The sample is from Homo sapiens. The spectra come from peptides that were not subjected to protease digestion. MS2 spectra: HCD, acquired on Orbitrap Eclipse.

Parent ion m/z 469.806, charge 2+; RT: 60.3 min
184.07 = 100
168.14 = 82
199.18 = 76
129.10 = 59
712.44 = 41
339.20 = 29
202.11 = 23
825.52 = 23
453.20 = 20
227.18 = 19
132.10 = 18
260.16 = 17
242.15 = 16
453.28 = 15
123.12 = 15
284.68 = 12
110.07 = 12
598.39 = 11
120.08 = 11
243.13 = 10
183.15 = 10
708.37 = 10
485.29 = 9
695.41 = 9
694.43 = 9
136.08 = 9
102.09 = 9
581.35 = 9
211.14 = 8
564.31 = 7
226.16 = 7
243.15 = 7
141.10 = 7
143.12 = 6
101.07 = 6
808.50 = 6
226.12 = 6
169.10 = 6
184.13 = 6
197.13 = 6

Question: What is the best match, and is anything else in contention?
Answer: ILNKPLQL [99%]

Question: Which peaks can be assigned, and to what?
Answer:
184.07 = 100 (n/a)
168.14 = 82 (n/a)
199.18 = 76 (a2)
129.10 = 59 (n/a)
712.44 = 41 (y6)
339.20 = 29 (int PLQ)
202.11 = 23 (n/a)
825.52 = 23 (y7)
453.20 = 20 (n/a)
227.18 = 19 (b2)
132.10 = 18 (y1)
260.16 = 17 (y2)
242.15 = 16 (y2-H2O)
453.28 = 15 (y4-NH3)
123.12 = 15 (n/a)
284.68 = 12 (n/a)
110.07 = 12 (n/a)
598.39 = 11 (y5)
120.08 = 11 (n/a)
243.13 = 10 (y2-NH3)
183.15 = 10 (n/a)
708.37 = 10 (n/a)
485.29 = 9 (n/a)
695.41 = 9 (y6-NH3)
694.43 = 9 (n/a)
136.08 = 9 (n/a)
102.09 = 9 (n/a)
581.35 = 9 (n/a)
211.14 = 8 (n/a)
564.31 = 7 (n/a)
226.16 = 7 (b4-H2O 2+)
243.15 = 7 (n/a)
141.10 = 7 (n/a)
143.12 = 6 (n/a)
101.07 = 6 (imm(Q))
808.50 = 6 (y7-NH3)
226.12 = 6 (n/a)
169.10 = 6 (n/a)
184.13 = 6 (n/a)
197.13 = 6 (n/a)